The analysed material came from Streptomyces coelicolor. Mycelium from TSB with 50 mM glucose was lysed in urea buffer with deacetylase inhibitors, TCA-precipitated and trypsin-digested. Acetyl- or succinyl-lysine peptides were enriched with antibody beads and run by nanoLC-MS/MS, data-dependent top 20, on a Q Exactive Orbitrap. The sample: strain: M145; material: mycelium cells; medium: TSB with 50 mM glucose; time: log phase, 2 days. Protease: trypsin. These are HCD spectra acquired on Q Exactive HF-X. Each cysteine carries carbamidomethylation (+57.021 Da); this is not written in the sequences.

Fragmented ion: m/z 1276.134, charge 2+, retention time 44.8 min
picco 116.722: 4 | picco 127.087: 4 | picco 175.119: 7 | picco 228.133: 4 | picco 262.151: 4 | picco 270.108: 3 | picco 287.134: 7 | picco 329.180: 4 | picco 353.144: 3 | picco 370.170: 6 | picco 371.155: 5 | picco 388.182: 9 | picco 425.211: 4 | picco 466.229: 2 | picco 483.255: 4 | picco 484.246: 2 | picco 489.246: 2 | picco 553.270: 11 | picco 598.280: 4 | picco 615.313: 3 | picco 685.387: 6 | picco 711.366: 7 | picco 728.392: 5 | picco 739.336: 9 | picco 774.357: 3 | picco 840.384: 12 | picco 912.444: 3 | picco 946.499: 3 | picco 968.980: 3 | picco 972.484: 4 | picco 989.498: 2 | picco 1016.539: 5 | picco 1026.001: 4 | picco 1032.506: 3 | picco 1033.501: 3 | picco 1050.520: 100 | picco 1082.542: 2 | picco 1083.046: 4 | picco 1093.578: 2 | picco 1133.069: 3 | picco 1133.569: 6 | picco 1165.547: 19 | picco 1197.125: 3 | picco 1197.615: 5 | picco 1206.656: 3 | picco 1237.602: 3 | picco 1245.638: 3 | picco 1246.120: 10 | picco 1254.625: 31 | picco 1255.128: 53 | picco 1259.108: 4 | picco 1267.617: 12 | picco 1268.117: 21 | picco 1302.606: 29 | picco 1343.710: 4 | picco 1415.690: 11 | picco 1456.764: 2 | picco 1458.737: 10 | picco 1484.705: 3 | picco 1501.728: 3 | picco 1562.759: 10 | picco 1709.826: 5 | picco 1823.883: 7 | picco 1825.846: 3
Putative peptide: DK[Carbamyl]TLNINFFIHDPITGEQYSR, 80% / [Carbamyl]-DKTLNINFFIHDPITGEQYSR, 10%
The peaks do not settle the modification site.
Fragment matches (top candidate): y1 at 175.12; y2 at 262.15; y3 at 425.21; y4 at 553.27; y6 at 739.34; y7 at 840.38; y9 at 1050.52; y10 at 1165.55; y11 at 1302.61; y12 at 1415.69; y13 at 1562.76; y14 at 1709.83; y15 at 1823.88; y15++ at 912.44; y16++ at 968.98; y17++ at 1026.00; y18++ at 1082.54; y19++ at 1133.07; b2 at 287.13; b3 at 388.18; b5 at 615.31; b6 at 728.39; b8 at 989.50; b12 at 1501.73; y9-H2O at 1032.51; y9-NH3 at 1033.50; b2-NH3 at 270.11; b3-H2O at 370.17; b3-NH3 at 371.16; b4-H2O at 483.26; b5-NH3 at 598.28; b6-NH3 at 711.37; b8-NH3 at 972.48; b12-NH3 at 1484.71; prec-NH3++ at 1267.62; internal-LN at 228.13; internal-TLN at 329.18; internal-NINF at 489.25; y18++ isotope at 1083.05; y19++ isotope at 1133.57; prec-NH3++ isotope at 1268.12